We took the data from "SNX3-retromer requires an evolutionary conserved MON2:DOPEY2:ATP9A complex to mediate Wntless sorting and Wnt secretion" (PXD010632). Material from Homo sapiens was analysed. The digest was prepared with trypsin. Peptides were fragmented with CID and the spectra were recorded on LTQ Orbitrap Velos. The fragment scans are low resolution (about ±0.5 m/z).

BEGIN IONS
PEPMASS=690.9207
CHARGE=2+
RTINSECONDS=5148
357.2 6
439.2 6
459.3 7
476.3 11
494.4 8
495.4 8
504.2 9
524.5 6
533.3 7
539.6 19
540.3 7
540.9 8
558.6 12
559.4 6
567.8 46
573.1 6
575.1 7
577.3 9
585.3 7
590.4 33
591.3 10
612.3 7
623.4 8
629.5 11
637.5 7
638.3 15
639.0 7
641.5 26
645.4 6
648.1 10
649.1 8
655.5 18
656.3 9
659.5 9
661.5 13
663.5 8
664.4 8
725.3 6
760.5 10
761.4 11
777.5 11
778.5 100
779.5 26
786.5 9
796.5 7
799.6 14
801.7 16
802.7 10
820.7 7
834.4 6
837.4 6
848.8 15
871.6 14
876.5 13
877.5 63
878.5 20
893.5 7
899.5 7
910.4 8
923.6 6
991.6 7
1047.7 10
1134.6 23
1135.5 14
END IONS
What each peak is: 533.3: y4 | 590.4: y5 | 778.5: y7 | 877.5: y8 | 439.2: y8++ | 1047.7: y10 | 524.5: y10++ | 1134.6: y11 | 567.8: y11++ | 641.5: y12++ | 504.2: b5 | 760.5: y7-H2O | 585.3: b6-H2O | 476.3: a5 | 591.3: y5 13C | 779.5: y7 13C | 878.5: y8 13C | 1135.5: y11 13C
Peptide candidates:
#1 VFSGLVSTGLK(+8)VR(+10) (confidence 99%)
Chemical formula: C50[13C]12H107N11[15N]6O17
Calculated mass: 1379.8256 Da
Backbone bonds with an ion: 7 of 12
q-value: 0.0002
Protein match: Elongation factor 2 (EEF2, P13639)
Observed mass: 1379.827 Da
Order not shown by the fragments: G4-L5, S7-T8, L10-R13